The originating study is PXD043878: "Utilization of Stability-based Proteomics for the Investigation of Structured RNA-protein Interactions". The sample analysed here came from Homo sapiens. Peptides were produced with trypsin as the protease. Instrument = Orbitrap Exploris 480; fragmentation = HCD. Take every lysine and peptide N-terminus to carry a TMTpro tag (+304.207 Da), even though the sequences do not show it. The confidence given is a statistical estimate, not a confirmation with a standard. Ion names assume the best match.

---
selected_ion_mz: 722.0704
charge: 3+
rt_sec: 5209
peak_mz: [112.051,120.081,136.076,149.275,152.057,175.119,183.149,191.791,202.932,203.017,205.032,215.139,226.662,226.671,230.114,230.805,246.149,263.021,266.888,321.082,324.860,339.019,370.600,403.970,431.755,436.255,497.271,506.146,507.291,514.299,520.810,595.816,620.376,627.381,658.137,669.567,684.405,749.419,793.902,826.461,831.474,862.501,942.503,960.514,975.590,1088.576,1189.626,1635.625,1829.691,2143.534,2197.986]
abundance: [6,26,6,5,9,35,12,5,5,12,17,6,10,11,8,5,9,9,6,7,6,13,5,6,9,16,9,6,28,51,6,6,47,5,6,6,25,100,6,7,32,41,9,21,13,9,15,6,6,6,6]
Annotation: immonium F (120.081), y1 (175.119), int(LT) (215.139), int(TQ) (230.114), b1 (436.255), y4-NH3 (497.271), b2 (507.291), y4 (514.299), b3 (620.376), y5 (627.381), y6 (684.405), b4 (749.419), y7 (831.474), b5 (862.501), y8-H2O (942.503), y8 (960.514), b6 (975.590), y9 (1088.576), y10 (1189.626)
Match: MALELLTQEFGIPIER (0.99)
Mods: only the fixed ones; Monoisotopic mass: 2163.1934 Da; Cleavages seen: 13 of 15; Protein's organism: Homo sapiens; Precursor neutral mass: 2163.189 Da